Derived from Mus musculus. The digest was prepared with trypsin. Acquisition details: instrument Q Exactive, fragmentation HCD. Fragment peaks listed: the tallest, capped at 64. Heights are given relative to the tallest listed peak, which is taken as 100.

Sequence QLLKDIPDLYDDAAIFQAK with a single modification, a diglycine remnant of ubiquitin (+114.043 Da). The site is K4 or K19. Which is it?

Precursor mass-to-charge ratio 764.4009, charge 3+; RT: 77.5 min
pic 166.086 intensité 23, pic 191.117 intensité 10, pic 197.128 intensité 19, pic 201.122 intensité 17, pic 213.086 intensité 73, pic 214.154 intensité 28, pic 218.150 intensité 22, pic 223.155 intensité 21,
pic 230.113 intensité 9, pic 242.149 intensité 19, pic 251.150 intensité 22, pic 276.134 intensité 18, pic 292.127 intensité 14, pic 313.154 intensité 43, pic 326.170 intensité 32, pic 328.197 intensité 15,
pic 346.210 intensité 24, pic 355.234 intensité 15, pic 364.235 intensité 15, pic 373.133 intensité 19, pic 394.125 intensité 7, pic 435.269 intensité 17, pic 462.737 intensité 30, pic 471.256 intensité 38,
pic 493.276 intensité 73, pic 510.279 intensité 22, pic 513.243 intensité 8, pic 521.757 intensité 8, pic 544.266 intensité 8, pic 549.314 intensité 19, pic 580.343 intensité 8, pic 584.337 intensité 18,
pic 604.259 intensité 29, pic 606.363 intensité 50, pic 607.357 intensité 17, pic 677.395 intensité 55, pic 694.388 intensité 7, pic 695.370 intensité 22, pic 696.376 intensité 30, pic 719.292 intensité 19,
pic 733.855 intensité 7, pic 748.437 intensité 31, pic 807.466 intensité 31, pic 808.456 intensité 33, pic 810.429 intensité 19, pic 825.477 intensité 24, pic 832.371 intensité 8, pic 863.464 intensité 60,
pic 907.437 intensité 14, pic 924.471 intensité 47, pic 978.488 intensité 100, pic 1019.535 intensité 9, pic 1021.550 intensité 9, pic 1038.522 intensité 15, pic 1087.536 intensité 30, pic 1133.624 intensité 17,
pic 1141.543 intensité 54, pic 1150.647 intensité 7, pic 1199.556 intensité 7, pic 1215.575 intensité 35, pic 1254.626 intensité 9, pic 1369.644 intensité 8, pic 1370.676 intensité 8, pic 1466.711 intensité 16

K4, not K19, is consistent with y4 at 493.276, y8 at 863.464 and y9 at 978.488. It sits on K4: QLLK[GG]DIPDLYDDAAIFQAK.

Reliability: 0.99
Explained peaks: 978.488 is y9, 213.086 is internal PD, 493.276 is y4, 863.464 is y8, 677.395 is y6, 1141.543 is y10, 606.363 is y5, 471.256 is internal LK[GG]D, 808.456 is b6-NH3, 326.170 is internal DIP, 748.437 is y7, 807.466 is b6-H2O, 604.259 is internal PDLYD, 214.154 is a2, 825.477 is b6, 346.210 is y3, 510.279 is b8-H2O++, 695.370 is b5-NH3, 218.150 is y2, 373.133 is internal DDAA, 242.149 is b2, 276.134 is internal FQ, 584.337 is internal LLK[GG]D, 1133.624 is b9-NH3, 201.122 is y2-NH3, 1466.711 is y13, 328.197 is y3-H2O, 355.234 is b3, 1254.626 is y11, 1019.535 is b8-H2O, 580.343 is b4-NH3, 1369.644 is y12, 394.125 is internal YDD, 694.388 is b5-H2O, 1150.647 is b9, 733.855 is y13++